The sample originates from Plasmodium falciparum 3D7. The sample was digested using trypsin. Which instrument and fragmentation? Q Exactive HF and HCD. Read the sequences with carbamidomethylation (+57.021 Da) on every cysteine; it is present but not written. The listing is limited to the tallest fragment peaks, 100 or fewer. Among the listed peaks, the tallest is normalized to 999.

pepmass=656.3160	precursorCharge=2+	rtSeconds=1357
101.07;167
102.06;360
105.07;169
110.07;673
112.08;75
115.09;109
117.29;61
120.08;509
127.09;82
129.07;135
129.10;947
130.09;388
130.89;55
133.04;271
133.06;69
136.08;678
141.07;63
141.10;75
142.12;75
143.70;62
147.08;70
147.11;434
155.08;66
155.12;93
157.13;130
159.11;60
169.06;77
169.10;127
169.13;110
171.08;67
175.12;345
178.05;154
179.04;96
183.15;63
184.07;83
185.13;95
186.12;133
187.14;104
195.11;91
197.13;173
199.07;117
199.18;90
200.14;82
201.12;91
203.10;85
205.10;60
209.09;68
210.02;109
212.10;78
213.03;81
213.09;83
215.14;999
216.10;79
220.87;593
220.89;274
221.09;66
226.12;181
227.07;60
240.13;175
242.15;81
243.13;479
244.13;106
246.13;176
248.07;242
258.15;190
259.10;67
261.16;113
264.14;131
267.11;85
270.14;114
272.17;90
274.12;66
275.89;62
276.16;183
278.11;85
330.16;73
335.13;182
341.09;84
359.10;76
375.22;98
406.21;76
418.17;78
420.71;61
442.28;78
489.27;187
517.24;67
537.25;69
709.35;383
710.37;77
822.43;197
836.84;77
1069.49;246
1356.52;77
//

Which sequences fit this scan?
* IESCLGYNVEK	99%

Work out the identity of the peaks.
immonium E 102.06
y1-H2O 129.10
y1-NH3 130.09
immonium C(cam) 133.04
immonium Y 136.08
y1 147.11
a2 215.14
b2 243.13
y2-H2O 258.15
y2 276.16
b3 330.16
internal GYN 335.13
y3 375.22
y4 489.27
y6 709.35
y7 822.43
y9 1069.49

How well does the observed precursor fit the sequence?
The calculated value is m/z 656.3161, and the resulting error is -0.2 ppm.

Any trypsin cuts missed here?
No missed cleavages.

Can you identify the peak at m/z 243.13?
m/z 243.13 = b2; the first 2 residues (IE), charge 1+.